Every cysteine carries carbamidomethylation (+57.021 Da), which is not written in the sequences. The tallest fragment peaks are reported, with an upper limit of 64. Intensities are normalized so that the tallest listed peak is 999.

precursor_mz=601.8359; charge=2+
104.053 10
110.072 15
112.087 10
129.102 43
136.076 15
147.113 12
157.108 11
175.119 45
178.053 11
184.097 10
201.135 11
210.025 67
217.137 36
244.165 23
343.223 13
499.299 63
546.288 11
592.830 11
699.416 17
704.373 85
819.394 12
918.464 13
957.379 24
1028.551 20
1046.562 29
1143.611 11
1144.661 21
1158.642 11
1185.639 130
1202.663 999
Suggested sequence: RKVDWLTER
Conf.: confident
Modifications: none; Formula: C53H87N17O15; Calculated monoisotopic mass: 1201.6568 Da; Error: +0.4 ppm; Intensity explained: 73%; Cleavages seen: 5 of 8; Protein: RNA helicase (ACA1_054340, L8H7J0); Taxon: Acanthamoeba castellanii; Neutral mass: 1201.657 Da
Peak assignments: 112.087 [imm R-NH3]; 157.108 [y1-H2O]; 175.119 [y1]; 499.299 [b4]; 592.830 [precursor-H2O^2]; 704.373 [y5]; 819.394 [y6]; 918.464 [y7]; 1028.551 [b8]; 1046.562 [y8]; 1202.663 [precursor]

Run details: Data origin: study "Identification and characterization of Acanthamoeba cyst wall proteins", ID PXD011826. The sample material stems from Acanthamoeba castellanii str. Neff. For digestion, trypsin was used.